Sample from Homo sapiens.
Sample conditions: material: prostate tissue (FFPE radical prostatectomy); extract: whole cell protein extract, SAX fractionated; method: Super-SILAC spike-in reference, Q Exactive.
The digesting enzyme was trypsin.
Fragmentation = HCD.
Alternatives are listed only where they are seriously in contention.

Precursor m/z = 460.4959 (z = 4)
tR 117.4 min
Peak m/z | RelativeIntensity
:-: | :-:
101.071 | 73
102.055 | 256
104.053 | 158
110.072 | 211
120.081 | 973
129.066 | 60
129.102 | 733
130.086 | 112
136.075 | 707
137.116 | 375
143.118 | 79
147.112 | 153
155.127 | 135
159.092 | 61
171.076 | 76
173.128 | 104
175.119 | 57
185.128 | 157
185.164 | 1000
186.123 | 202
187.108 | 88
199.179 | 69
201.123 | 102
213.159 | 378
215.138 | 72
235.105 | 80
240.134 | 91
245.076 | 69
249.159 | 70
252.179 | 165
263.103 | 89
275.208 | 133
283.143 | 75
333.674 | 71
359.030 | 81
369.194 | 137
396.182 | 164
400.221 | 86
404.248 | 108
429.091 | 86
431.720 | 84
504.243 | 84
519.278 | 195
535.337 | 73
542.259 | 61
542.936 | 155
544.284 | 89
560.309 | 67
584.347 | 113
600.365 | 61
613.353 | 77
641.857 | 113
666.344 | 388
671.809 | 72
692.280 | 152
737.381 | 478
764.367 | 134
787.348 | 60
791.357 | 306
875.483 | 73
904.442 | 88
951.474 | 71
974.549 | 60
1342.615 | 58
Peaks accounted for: y1 +K 147.11, y2 +K 275.21, y3 +E 404.25, y4 +D 519.28, y5 +F 666.34, y5²⁺ 333.67, y6 +A 737.38, y6²⁺ 369.19, y8 +DV 951.47, y11 +N(+0.98)FE 1342.62, y11²⁺ 671.81, y13²⁺ +GK 764.37, y14³⁺ +V 542.94, b2 +VL 213.16, y1-H2O 129.10, y1-NH3 130.09, a2 185.16, int. GK 186.12, int. N(+0.98)F-CO 235.11, int. ED 245.08, int. N(+0.98)F 263.10, int. VGKN(+0.98) 400.22, E immonium 102.06, F immonium 120.08
Likeliest peptide: VLVGKN(+0.98)FEDVAFDEKK (prob. 99%)
Modifications: deamidation on N6
Formula: C84H131N19O27
Monoisotopic mass: 1837.9462 Da
Precursor error: +4.5 ppm
Protein: Protein disulfide-isomerase (P4HB, P07237)
Taxon: Homo sapiens
Observed mass: 1837.954 Da
Order taken from the database: V1-L2, G4-K5, N6-E8, D9-V10